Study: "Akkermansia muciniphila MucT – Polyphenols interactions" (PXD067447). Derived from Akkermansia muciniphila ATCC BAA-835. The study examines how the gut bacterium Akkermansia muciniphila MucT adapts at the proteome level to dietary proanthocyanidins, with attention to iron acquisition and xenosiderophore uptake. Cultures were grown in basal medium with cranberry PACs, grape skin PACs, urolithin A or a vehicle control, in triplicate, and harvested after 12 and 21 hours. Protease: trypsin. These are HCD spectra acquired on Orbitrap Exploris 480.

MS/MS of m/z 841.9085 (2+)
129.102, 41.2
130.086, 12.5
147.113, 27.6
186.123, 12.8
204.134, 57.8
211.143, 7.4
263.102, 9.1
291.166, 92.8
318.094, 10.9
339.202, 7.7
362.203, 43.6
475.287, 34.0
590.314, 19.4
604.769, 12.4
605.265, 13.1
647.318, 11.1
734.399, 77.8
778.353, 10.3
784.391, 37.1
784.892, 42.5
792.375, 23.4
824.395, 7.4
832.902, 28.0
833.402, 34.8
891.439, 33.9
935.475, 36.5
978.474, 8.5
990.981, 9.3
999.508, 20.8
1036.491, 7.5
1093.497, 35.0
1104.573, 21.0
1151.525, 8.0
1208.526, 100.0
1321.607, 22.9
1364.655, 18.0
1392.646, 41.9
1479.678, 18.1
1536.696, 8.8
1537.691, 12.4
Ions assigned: 129.102 (y1-18); 130.086 (y1-17); 147.113 (y1); 186.123 (y2-18); 204.134 (y2); 263.102 (b2); 291.166 (y3); 318.094 (internal SDD); 362.203 (y4); 475.287 (y5); 590.314 (y6); 604.769 (b10^2); 605.265 (b10^2 iso1); 647.318 (b5); 778.353 (b6); 784.391 (y14^2); 784.892 (y14^2 iso1); 792.375 (y8); 832.902 (prec-18^2); 833.402 (prec-18^2 iso1); 891.439 (b7); 978.474 (b8); 1036.491 (y10); 1093.497 (b9); 1151.525 (y11); 1208.526 (b10); 1321.607 (b11); 1364.655 (a12); 1392.646 (b12); 1479.678 (b13); 1536.696 (b14); 1537.691 (b14 iso1)
Rank 1: DFIRDMISDDLASGK, high
Elemental formula: C71H115N19O26S
Precursor mass error: +2.6 ppm
Matched intensity: 83%
Bonds covered: 13 of 14
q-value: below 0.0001
From protein: Glutamine--tRNA ligase (glnS, B2UNE7)
Protein positions: 10-24
Stretches of unproven order: I3-R4